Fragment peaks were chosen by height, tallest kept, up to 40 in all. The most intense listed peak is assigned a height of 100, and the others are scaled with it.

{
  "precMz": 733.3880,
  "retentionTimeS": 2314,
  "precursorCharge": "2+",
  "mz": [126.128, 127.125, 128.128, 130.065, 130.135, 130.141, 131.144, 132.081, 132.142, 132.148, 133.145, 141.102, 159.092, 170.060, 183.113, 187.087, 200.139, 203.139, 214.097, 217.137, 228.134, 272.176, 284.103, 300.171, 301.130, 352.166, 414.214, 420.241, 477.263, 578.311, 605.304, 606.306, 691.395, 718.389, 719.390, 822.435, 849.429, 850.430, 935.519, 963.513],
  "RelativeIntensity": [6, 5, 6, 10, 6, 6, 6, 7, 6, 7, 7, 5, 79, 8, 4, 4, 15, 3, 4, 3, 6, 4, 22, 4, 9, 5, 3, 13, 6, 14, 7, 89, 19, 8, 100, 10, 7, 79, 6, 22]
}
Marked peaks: y2 +LA (203.139); b1 +[iTRAQ8plex]-D (420.241); b2 +G (477.263); b3 +E (606.306); b4 +I (719.390); b5 +M (850.430); b6 +L (963.513); a3 (578.311); a4 (691.395); a5 (822.435); a6 (935.519); NL-CO internal (200.139); NL internal (228.134); LW-CO internal (272.176); LW internal (300.171); WN internal (301.130); LWN internal (414.214); Imm-W (159.092)
Putative IDs:
1) [iTRAQ8plex]-DGEIMLWNLA (99%)
Formula: C59[13C]7H104N15[15N]O19S; Calculated monoisotopic mass: 1464.7590 Da; Error: +1.7 ppm; Intensity explained: 76%; Backbone bonds with an ion: 7 of 9; Source protein: Small ribosomal subunit protein RACK1 (ASC1, P38011); Protein positions: 217-226; Specificity: one end was not made by the enzyme; Order not shown by the fragments: W7-N8, L9-A10

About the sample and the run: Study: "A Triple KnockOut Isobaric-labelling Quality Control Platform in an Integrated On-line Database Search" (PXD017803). The analysed material came from Saccharomyces cerevisiae. The sample was digested using trypsin. Fragmentation by HCD.